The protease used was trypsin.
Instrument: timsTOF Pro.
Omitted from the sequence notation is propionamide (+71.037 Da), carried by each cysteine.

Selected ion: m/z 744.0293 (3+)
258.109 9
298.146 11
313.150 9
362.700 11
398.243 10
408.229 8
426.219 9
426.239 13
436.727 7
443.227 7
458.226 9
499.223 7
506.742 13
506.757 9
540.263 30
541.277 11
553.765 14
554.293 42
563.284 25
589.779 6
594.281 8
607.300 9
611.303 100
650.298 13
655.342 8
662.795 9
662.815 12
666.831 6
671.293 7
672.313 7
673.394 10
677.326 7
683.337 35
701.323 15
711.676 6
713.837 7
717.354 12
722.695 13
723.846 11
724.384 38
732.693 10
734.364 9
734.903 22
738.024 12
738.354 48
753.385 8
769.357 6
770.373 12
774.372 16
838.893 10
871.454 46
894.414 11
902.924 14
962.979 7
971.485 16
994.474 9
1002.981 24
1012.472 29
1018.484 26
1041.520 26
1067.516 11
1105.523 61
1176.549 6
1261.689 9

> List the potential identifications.
PQSIQESQNLSM[Oxidation]FLANHNR
Estimated confidence: high, 99%

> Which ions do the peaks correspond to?
258.109 [internal QE]; 313.150 [b3]; 362.700 [y6++]; 398.243 [a4]; 408.229 [b4-H2O]; 426.219 [y3]; 426.239 [b4]; 443.227 [internal SQNL]; 458.226 [internal SIQE]; 540.263 [y4]; 554.293 [b5]; 594.281 [y5-NH3]; 611.303 [y5]; 655.342 [a6]; 666.831 [y11++]; 683.337 [b6]; 711.676 [y18+++]; 722.695 [precursor-CH4SO+++]; 724.384 [y6]; 738.024 [precursor-H2O+++]; 738.354 [precursor-NH3+++]; 770.373 [b7]; 774.372 [y13++]; 838.893 [y14++]; 871.454 [y7]; 894.414 [y15-NH3++]; 902.924 [y15++]; 1002.981 [y17++]; 1012.472 [b9]; 1018.484 [y8]; 1041.520 [y9-CH4SO]; 1105.523 [y9]